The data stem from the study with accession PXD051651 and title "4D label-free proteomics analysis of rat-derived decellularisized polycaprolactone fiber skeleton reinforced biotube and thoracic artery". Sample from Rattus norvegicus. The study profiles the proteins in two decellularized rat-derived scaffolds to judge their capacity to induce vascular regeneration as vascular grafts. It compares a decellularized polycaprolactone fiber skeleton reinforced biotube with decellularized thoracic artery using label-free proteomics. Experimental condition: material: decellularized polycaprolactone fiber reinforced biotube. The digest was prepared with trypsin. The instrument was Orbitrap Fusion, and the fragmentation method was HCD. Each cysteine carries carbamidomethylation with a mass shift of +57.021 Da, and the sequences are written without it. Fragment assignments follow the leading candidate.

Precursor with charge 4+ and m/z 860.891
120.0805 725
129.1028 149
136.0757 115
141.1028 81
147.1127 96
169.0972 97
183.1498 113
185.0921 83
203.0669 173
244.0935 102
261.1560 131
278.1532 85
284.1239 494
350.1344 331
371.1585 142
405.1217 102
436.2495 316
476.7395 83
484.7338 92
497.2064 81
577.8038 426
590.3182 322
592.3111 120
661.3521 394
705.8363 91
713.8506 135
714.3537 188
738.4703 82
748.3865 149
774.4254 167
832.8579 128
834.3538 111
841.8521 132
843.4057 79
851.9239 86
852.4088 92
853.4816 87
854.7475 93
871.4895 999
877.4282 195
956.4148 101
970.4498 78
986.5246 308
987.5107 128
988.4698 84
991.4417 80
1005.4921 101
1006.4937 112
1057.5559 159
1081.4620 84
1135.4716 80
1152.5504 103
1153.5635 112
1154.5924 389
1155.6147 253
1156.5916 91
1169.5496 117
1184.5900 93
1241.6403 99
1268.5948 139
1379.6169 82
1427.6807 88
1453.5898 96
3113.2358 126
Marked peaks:
147.1127	y1
261.1560	y2
590.3182	y5
661.3521	y6
774.4254	y7
871.4895	y8
436.2495	y8^2
986.5246	y9
1057.5559	y10
1154.5924	y11
577.8038	y11^2
1241.6403	y12
203.0669	b2
350.1344	b3
497.2064	b4
1453.5898	b13
841.8521	b15^2
129.1028	y1-H2O
853.4816	y8-H2O
713.8506	y14-NH3^2
832.8579	b15-H2O^2
1135.4716	b21-NH3^2
141.1028	int(PA-CO)
169.0972	int(PA)
185.0921	int(PS)
244.0935	int(EN)
284.1239	int(PAD)
371.1585	int(DSPA)
120.0805	imm(F)
136.0757	imm(Y)
714.3537	y14-NH3^2 M+1
Candidates: {"SDFFGPSQEHSAYQTIDSSDSPADPLASLENK": "very likely, 90%"}
Chemical formula: C148H218N38O57
Calculated monoisotopic mass: 3439.5328 Da
Matched intensity: 67%
Cleavages seen: 15 of 31
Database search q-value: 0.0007
From protein: Type-1 angiotensin II receptor-associated protein (Agtrap, Q642A2)
Observed mass: 3439.535 Da